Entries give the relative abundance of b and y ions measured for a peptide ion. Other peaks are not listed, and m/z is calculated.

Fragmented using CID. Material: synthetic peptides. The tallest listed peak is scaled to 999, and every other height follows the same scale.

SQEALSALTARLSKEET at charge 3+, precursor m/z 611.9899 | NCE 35
(216.098, 70) <b2+>;
(345.140, 30) <b3+>;
(416.178, 20) <b4+>;
(467.254, 10) <y8++>;
(517.777, 40) <y9++>;
(529.262, 20) <b5+>;
(574.320, 30) <y10++>;
(653.354, 240) <y12++>;
(709.896, 220) <y13++>;
(745.415, 300) <y14++>;
(800.415, 30) <b8+>;
(809.936, 999) <y15++>

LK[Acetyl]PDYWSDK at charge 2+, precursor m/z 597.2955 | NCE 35
(284.197, 320) <b2+>;
(455.701, 10) <y7++>;
(540.753, 40) <y8++>;
(698.314, 20) <y5+>;
(910.394, 999) <y7+>

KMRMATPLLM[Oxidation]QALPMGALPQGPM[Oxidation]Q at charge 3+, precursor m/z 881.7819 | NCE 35
(391.165, 50) <y3+>;
(416.244, 30) <b3+>;
(448.186, 70) <y4+>;
(465.257, 20) <b8++>;
(521.799, 40) <b9++>;
(547.284, 10) <b4+>;
(595.316, 60) <b10++>;
(618.321, 40) <b5+>;
(659.346, 50) <b11++>;
(673.297, 400) <y6+>;
(694.864, 210) <b12++>;
(719.369, 130) <b6+>;
(751.406, 829) <b13++>;
(786.381, 80) <y7+>;
(799.933, 100) <b14++>;
(816.422, 30) <b7+>;
(857.419, 120) <y8+>;
(865.453, 120) <b15++>;
(914.440, 20) <y9+>;
(929.506, 160) <b8+>;
(986.024, 999) <b18++>;
(1034.551, 40) <b19++>;
(1042.590, 30) <b9+>;
(1045.480, 20) <y10+>;
(1098.580, 410) <b20++>;
(1127.091, 210) <b21++>;
(1142.533, 380) <y11+>;
(1175.617, 40) <b22++>;
(1189.625, 20) <b10+>;
(1192.601, 30) <y22++>;
(1249.135, 180) <b23++>;
(1255.617, 70) <y12+>;
(1258.122, 20) <y23++>;
(1326.654, 20) <y13+>;
(1454.713, 20) <y14+>;
(1501.805, 10) <b13+>

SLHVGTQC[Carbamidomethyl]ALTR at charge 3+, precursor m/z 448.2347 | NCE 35
(175.119, 30) <y1+>;
(195.129, 20) <y3++>;
(201.123, 10) <b2+>;
(230.648, 40) <y4++>;
(276.167, 250) <y2+>;
(298.164, 50) <b6++>;
(310.663, 340) <y5++>;
(338.182, 30) <b3+>;
(362.193, 500) <b7++>;
(374.692, 120) <y6++>;
(389.251, 769) <y3+>;
(425.216, 130) <y7++>;
(437.251, 999) <b4+>;
(442.208, 350) <b8++>;
(460.288, 789) <y4+>;
(477.727, 470) <b9++>;
(494.272, 40) <b5+>;
(503.261, 50) <y9++>;
(534.269, 120) <b10++>;
(571.790, 70) <y10++>;
(584.793, 40) <b11++>;
(595.320, 80) <b6+>;
(620.318, 759) <y5+>;
(723.378, 140) <b7+>;
(883.409, 20) <b8+>;
(954.446, 20) <b9+>

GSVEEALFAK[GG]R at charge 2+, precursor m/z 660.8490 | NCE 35
(373.172, 30) <b4+>;
(410.245, 10) <y6++>;
(417.257, 310) <y2+>;
(474.767, 20) <y7++>;
(488.294, 659) <y3+>;
(502.214, 40) <b5+>;
(539.288, 100) <y8++>;
(573.251, 120) <b6+>;
(588.822, 110) <y9++>;
(632.338, 50) <y10++>;
(635.362, 999) <y4+>;
(686.336, 190) <b7+>;
(748.446, 529) <y5+>;
(819.484, 420) <y6+>;
(833.404, 140) <b8+>;
(904.441, 100) <b9+>;
(948.526, 250) <y7+>;
(1077.569, 100) <y8+>;
(1146.579, 110) <b10+>

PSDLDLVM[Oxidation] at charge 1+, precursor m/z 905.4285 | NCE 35
(265.122, 20) <y2+>;
(300.119, 20) <b3+>;
(378.206, 20) <y3+>;
(413.203, 50) <b4+>;
(493.233, 80) <y4+>;
(528.230, 280) <b5+>;
(606.317, 70) <y5+>;
(641.314, 390) <b6+>;
(721.344, 20) <y6+>;
(740.383, 999) <b7+>

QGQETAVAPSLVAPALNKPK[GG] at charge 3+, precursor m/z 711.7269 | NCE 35
(261.156, 20) <y1+>;
(314.146, 10) <b3+>;
(358.208, 130) <y2+>;
(441.264, 549) <y7++>;
(443.188, 20) <b4+>;
(476.782, 200) <y8++>;
(486.303, 60) <y3+>;
(526.317, 30) <y9++>;
(544.236, 10) <b5+>;
(582.859, 90) <y10++>;
(600.346, 140) <y4+>;
(615.273, 30) <b6+>;
(626.375, 20) <y11++>;
(674.901, 170) <y12++>;
(713.430, 10) <y5+>;
(714.342, 50) <b7+>;
(759.954, 190) <y14++>;
(784.468, 60) <y6+>;
(785.379, 170) <b8+>;
(795.472, 330) <y15++>;
(845.996, 100) <y16++>;
(881.520, 999) <y7+>;
(882.432, 360) <b9+>;
(888.486, 10) <b18++>;
(910.517, 50) <y17++>;
(937.013, 10) <b19++>;
(952.557, 230) <y8+>;
(969.464, 30) <b10+>;
(974.547, 30) <y18++>;
(1003.057, 10) <y19++>;
(1051.626, 60) <y9+>;
(1082.548, 80) <b11+>;
(1164.710, 20) <y10+>;
(1181.616, 40) <b12+>;
(1252.653, 110) <b13+>

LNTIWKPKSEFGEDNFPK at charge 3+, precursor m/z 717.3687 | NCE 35
(228.134, 50) <b2+>;
(244.166, 50) <y2+>;
(329.182, 80) <b3+>;
(391.234, 20) <y3+>;
(442.266, 30) <b4+>;
(477.222, 20) <y8++>;
(491.298, 20) <b8++>;
(505.277, 140) <y4+>;
(534.814, 10) <b9++>;
(541.743, 20) <y9++>;
(585.259, 20) <y10++>;
(599.335, 40) <b10++>;
(620.304, 70) <y5+>;
(628.345, 70) <b5+>;
(649.307, 20) <y11++>;
(672.869, 60) <b11++>;
(697.833, 350) <y12++>;
(701.380, 40) <b12++>;
(749.346, 40) <y6+>;
(756.440, 60) <b6+>;
(761.880, 150) <y13++>;
(765.901, 10) <b13++>;
(806.368, 190) <y7+>;
(823.415, 140) <b14++>;
(853.493, 10) <b7+>;
(854.920, 999) <y14++>;
(880.436, 30) <b15++>;
(911.462, 420) <y15++>;
(953.436, 270) <y8+>;
(953.970, 100) <b16++>;
(961.986, 689) <y16++>;
(981.588, 40) <b8+>;
(1002.497, 10) <b17++>;
(1019.007, 60) <y17++>;
(1082.479, 40) <y9+>;
(1169.511, 70) <y10+>;
(1394.659, 80) <y12+>

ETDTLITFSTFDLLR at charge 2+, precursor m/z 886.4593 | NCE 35
(288.203, 20) <y2+>;
(401.287, 40) <y3+>;
(447.172, 20) <b4+>;
(516.314, 150) <y4+>;
(560.256, 150) <b5+>;
(663.382, 150) <y5+>;
(673.340, 240) <b6+>;
(764.430, 220) <y6+>;
(774.388, 110) <b7+>;
(821.938, 20) <y14++>;
(851.462, 589) <y7+>;
(921.456, 120) <b8+>;
(998.531, 430) <y8+>;
(1008.488, 50) <b9+>;
(1099.578, 999) <y9+>;
(1109.536, 20) <b10+>;
(1212.662, 529) <y10+>;
(1256.604, 20) <b11+>;
(1325.746, 60) <y11+>;
(1371.631, 20) <b12+>;
(1426.794, 20) <y12+>;
(1484.716, 20) <b13+>;
(1597.800, 40) <b14+>

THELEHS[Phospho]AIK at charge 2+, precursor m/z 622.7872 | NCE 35
(239.114, 999) <b2+>;
(260.197, 70) <y2+>;
(305.645, 20) <b5++>;
(318.149, 20) <y5++>;
(331.234, 130) <y3+>;
(368.156, 639) <b3+>;
(374.175, 30) <b6++>;
(382.671, 20) <y6++>;
(439.213, 30) <y7++>;
(457.674, 150) <b7++>;
(481.241, 250) <b4+>;
(493.192, 90) <b8++>;
(498.232, 270) <y4+>;
(503.734, 80) <y8++>;
(549.734, 250) <b9++>;
(572.263, 310) <y9++>;
(610.283, 669) <b5+>;
(635.291, 150) <y5+>;
(747.342, 350) <b6+>;
(764.334, 260) <y6+>;
(877.418, 310) <y7+>;
(914.340, 30) <b7+>;
(985.378, 40) <b8+>;
(1006.461, 370) <y8+>;
(1098.462, 629) <b9+>

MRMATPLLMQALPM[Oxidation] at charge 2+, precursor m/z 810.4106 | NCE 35
(263.106, 330) <y2+>;
(376.190, 40) <y3+>;
(447.227, 10) <y4+>;
(490.226, 30) <b4+>;
(575.286, 40) <y5+>;
(587.301, 20) <b10++>;
(591.274, 150) <b5+>;
(622.819, 130) <b11++>;
(679.361, 120) <b12++>;
(706.326, 70) <y6+>;
(727.888, 40) <b13++>;
(801.411, 80) <b7+>;
(914.495, 140) <b8+>;
(1029.547, 150) <y9+>;
(1045.536, 140) <b9+>;
(1130.595, 20) <y10+>;
(1173.594, 70) <b10+>;
(1244.631, 90) <b11+>;
(1357.715, 999) <b12+>

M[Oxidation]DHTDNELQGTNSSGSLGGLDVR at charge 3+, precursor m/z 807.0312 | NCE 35
(274.187, 200) <y2+>;
(389.214, 170) <y3+>;
(430.148, 30) <b7++>;
(437.243, 10) <y9++>;
(480.759, 10) <y10++>;
(486.690, 60) <b8++>;
(502.298, 80) <y4+>;
(524.275, 20) <y11++>;
(550.719, 70) <b9++>;
(559.320, 330) <y5+>;
(579.230, 50) <b10++>;
(581.297, 30) <y12++>;
(616.341, 999) <y6+>;
(629.754, 80) <b11++>;
(631.820, 60) <y13++>;
(660.331, 150) <y14++>;
(686.775, 90) <b12++>;
(724.360, 150) <y15++>;
(729.425, 250) <y7+>;
(730.246, 420) <b6+>;
(773.807, 220) <b14++>;
(780.902, 70) <y16++>;
(816.457, 130) <y8+>;
(845.834, 130) <b16++>;
(859.289, 130) <b7+>;
(873.479, 390) <y9+>;
(902.445, 430) <y18++>;
(930.887, 370) <b18++>;
(959.398, 90) <b19++>;
(960.511, 280) <y10+>;
(972.373, 180) <b8+>;
(1015.940, 320) <b20++>;
(1047.543, 230) <y11+>;
(1073.453, 290) <b21++>;
(1100.431, 310) <b9+>;
(1122.987, 290) <b22++>;
(1157.453, 40) <b10+>;
(1161.586, 110) <y12+>;
(1258.500, 70) <b11+>;
(1262.634, 10) <y13+>;
(1319.655, 110) <y14+>;
(1372.543, 30) <b12+>;
(1447.714, 10) <y15+>

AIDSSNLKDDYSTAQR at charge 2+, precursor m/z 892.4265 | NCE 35
(300.155, 10) <b3+>;
(303.178, 20) <y2+>;
(374.215, 60) <y3+>;
(387.187, 20) <b4+>;
(472.738, 10) <b9++>;
(474.219, 10) <b5+>;
(475.262, 80) <y4+>;
(542.257, 40) <y9++>;
(562.294, 200) <y5+>;
(588.262, 70) <b6+>;
(598.799, 20) <y10++>;
(655.820, 120) <y11++>;
(699.336, 110) <y12++>;
(701.346, 150) <b7+>;
(725.358, 669) <y6+>;
(742.852, 999) <y13++>;
(800.366, 490) <y14++>;
(805.371, 10) <b15++>;
(829.441, 30) <b8+>;
(840.385, 420) <y7+>;
(856.908, 40) <y15++>;
(944.468, 160) <b9+>;
(955.412, 949) <y8+>;
(1059.495, 360) <b10+>;
(1083.506, 769) <y9+>;
(1196.591, 250) <y10+>;
(1222.559, 70) <b11+>;
(1309.591, 30) <b12+>;
(1310.634, 140) <y11+>;
(1397.666, 60) <y12+>;
(1410.638, 20) <b13+>;
(1481.675, 20) <b14+>;
(1484.698, 30) <y13+>;
(1599.724, 40) <y14+>;
(1609.734, 40) <b15+>

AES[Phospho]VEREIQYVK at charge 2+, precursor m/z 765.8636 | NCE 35
(246.181, 130) <y2+>;
(368.085, 20) <b3+>;
(390.219, 30) <y6++>;
(409.245, 330) <y3+>;
(441.174, 20) <b7++>;
(467.154, 20) <b4+>;
(468.269, 80) <y7++>;
(497.716, 10) <b8++>;
(532.790, 130) <y8++>;
(537.303, 270) <y4+>;
(561.745, 240) <b9++>;
(582.325, 679) <y9++>;
(596.196, 80) <b5+>;
(643.277, 250) <b10++>;
(650.387, 320) <y5+>;
(665.824, 999) <y10++>;
(692.811, 90) <b11++>;
(730.345, 110) <y11++>;
(752.297, 150) <b6+>;
(779.430, 150) <y6+>;
(881.340, 110) <b7+>;
(935.531, 330) <y7+>;
(994.424, 320) <b8+>;
(1064.573, 170) <y8+>;
(1122.483, 320) <b9+>;
(1163.642, 80) <y9+>;
(1285.546, 240) <b10+>;
(1330.640, 10) <y10+>;
(1384.614, 340) <b11+>